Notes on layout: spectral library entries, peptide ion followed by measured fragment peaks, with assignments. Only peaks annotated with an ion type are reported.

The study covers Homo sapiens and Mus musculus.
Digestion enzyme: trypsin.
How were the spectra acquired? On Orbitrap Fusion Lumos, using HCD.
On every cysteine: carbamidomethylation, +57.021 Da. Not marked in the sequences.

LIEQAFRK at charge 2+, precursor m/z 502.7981
147.113: 11 "y1" / 199.181: 63 "a2" / 215.139: 3 "internal-IE-28" / 227.176: 20 "b2" / 243.134: 3 "internal-IE" /
356.218: 3 "b3" / 380.709: 19 "y6-18(2+)" / 389.714: 12 "y6(2+)" / 446.257: 14 "y7(2+)" / 450.283: 7 "y3" /
521.320: 16 "y4" / 649.378: 26 "y5" / 760.410: 8 "y6-18" / 761.396: 6 "y6-17" / 778.420: 100 "y6" /
874.472: 14 "y7-17" / 891.505: 13 "y7"
Est. probability: 0.99

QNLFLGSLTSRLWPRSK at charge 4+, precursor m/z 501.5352
147.112: 3 "y1" / 159.091: 3 "imm(W)" / 226.082: 4 "b2-17" / 233.165: 11 "internal-LF-28" / 243.108: 8 "b2" /
261.160: 5 "internal-LF" / 338.182: 8 "b3-18" / 339.166: 10 "b3-17" / 356.193: 11 "b3" / 415.247: 4 "y10(3+)" /
444.258: 3 "y11(3+)" / 463.264: 3 "y12(3+)" / 485.251: 16 "b4-18" / 486.236: 5 "b4-17" / 487.298: 9 "y4" /
503.261: 14 "b4" / 515.301: 12 "y8(2+)" / 565.825: 53 "y9(2+)" / 622.367: 28 "y10(2+)" / 655.361: 4 "b6-18" /
665.883: 26 "b12(2+)" / 673.373: 3 "b6" / 685.389: 14 "y12-18(2+)" / 694.394: 100 "y12(2+)" / 741.930: 7 "y13-18(2+)" /
750.935: 19 "y13(2+)" / 824.470: 7 "y14(2+)"
Est. probability: 0.99

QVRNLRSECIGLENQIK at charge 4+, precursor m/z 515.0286
147.113: 5 "y1" / 243.109: 5 "internal-NQ" / 243.134: 2 "internal-LE" / 260.197: 5 "y2" / 354.141: 5 "internal-ENQ-18" /
371.229: 3 "y3-17" / 372.151: 6 "internal-ENQ" / 372.716: 3 "y6(2+)" / 381.861: 3 "b9(3+)" / 388.256: 2 "y3" /
483.761: 7 "b8-17(2+)" / 485.235: 3 "internal-LENQ" / 485.272: 3 "y4-17" / 492.273: 26 "b8(2+)" / 502.299: 19 "y4" /
563.283: 4 "b9-18(2+)" / 563.777: 7 "b9-17(2+)" / 572.289: 100 "b9(2+)" / 613.331: 9 "y5-18" / 628.831: 10 "b10(2+)" /
631.341: 48 "y5" / 648.335: 4 "b11-18(2+)" / 648.833: 6 "b11-17(2+)" / 657.341: 91 "b11(2+)" / 713.883: 17 "b12(2+)" /
744.425: 20 "y6" / 769.392: 7 "b13-18(2+)" / 778.404: 4 "b13(2+)" / 783.436: 2 "y7-18" / 784.425: 2 "y7-17" /
801.446: 34 "y7" / 899.454: 2 "b15(2+)"
Est. probability: 0.99

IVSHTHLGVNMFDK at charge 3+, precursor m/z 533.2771
147.113: 13 "y1" / 185.165: 60 "a2" / 197.104: 2 "internal-SH-28" / 213.160: 16 "b2" / 225.099: 21 "internal-SH" /
239.114: 5 "internal-HT" / 262.140: 12 "y2" / 308.136: 3 "internal-SHT-18" / 326.146: 8 "internal-SHT" / 338.183: 5 "b6(2+)" /
394.725: 3 "b7(2+)" / 409.209: 9 "y3" / 423.236: 3 "b8(2+)" / 462.560: 9 "y12(3+)" / 463.206: 6 "internal-SHTH" /
495.583: 8 "y13(3+)" / 529.792: 8 "b10(2+)" / 530.767: 3 "y9(2+)" / 540.250: 6 "y4" / 581.291: 10 "y10(2+)" /
640.815: 7 "y11-18(2+)" / 647.361: 5 "a6" / 649.820: 11 "y11(2+)" / 654.292: 15 "y5" / 657.347: 5 "b6-18" /
675.357: 14 "b6" / 684.331: 24 "y12-18(2+)" / 693.336: 100 "y12(2+)" / 733.865: 10 "y13-18(2+)" / 742.870: 45 "y13(2+)" /
753.362: 7 "y6" / 810.382: 44 "y7" / 923.465: 19 "y8" / 1060.524: 26 "y9" / 1143.560: 3 "y10-18" /
1161.572: 19 "y10"
Est. probability: 0.99

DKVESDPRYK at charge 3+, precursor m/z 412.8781
147.113: 9 "y1" / 201.123: 18 "internal-VE-28" / 211.108: 3 "internal-VE-18" / 226.118: 11 "b2-18" / 229.118: 8 "internal-VE" /
244.129: 8 "b2" / 254.161: 14 "internal-PR" / 273.656: 7 "y4-17(2+)" / 282.169: 100 "y4(2+)" / 310.176: 3 "y2" /
325.187: 7 "b3-18" / 343.196: 10 "b3" / 417.224: 5 "internal-PRY" / 431.176: 3 "internal-VESD" / 438.714: 3 "y7-18(2+)" /
448.267: 4 "y3-18" / 449.251: 3 "y3-17" / 466.278: 6 "y3" / 472.241: 4 "b4" / 559.275: 3 "b5" /
563.330: 23 "y4" / 656.288: 5 "b6-18" / 674.299: 11 "b6" / 765.388: 4 "y6" / 894.433: 3 "y7"
Est. probability: 0.99

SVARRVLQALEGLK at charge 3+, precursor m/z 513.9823
147.113: 32 "y1" / 159.113: 8 "y3(2+)" / 258.145: 3 "b3" / 260.197: 3 "y2" / 317.218: 12 "y3" /
491.301: 6 "b9(2+)" / 507.979: 10 "precursor-18(3+)" / 547.843: 10 "b10(2+)" / 559.345: 2 "y5" / 612.363: 39 "b11(2+)" /
630.382: 3 "y6" / 640.875: 99 "b12(2+)" / 652.389: 3 "b6-17" / 668.906: 12 "y12-17(2+)" / 697.417: 100 "b13(2+)" /
741.412: 2 "y7-17" / 964.566: 3 "b9-17"
Est. probability: 0.99